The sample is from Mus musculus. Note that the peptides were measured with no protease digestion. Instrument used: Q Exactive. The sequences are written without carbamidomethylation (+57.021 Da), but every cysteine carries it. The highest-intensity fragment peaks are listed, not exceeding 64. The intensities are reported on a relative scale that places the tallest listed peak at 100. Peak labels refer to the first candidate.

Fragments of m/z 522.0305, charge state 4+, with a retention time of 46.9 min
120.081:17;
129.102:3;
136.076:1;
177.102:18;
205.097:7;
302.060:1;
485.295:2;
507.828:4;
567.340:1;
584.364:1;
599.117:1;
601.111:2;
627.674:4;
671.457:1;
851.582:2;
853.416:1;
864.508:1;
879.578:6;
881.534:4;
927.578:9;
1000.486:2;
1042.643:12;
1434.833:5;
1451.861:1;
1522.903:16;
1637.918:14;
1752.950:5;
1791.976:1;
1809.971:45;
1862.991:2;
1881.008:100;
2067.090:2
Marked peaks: 485.295 [y4+]; 584.364 [y5+]; 881.534 [y8+]; 1451.861 [y13+]; 1522.903 [y14+]; 1637.918 [y15+]; 1752.950 [y16+]; 1809.971 [y17+]; 1881.008 [y18+]; 627.674 [y18+++]; 205.097 [b2+]; 567.340 [y5-NH3+]; 864.508 [y8-NH3+]; 1434.833 [y13-NH3+]; 1791.976 [y17-H2O+]; 1862.991 [y18-H2O+]; 177.102 [a2+]; 120.081 [immonium F]
Sequence: GFAGDDAPRAVFPSIVGRPR
Est. probability: 90%
Alternative assignments: none found
Molecular formula: C93H145N29O26 | Theoretical neutral mass: 2084.0916 Da | Explained intensity: 84% | Cleavages seen: 9 of 19 | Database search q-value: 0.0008 | Neutral mass: 2084.093 Da | Order not shown by the fragments: G1-F2, P8-F12, P13-I15, G17-R20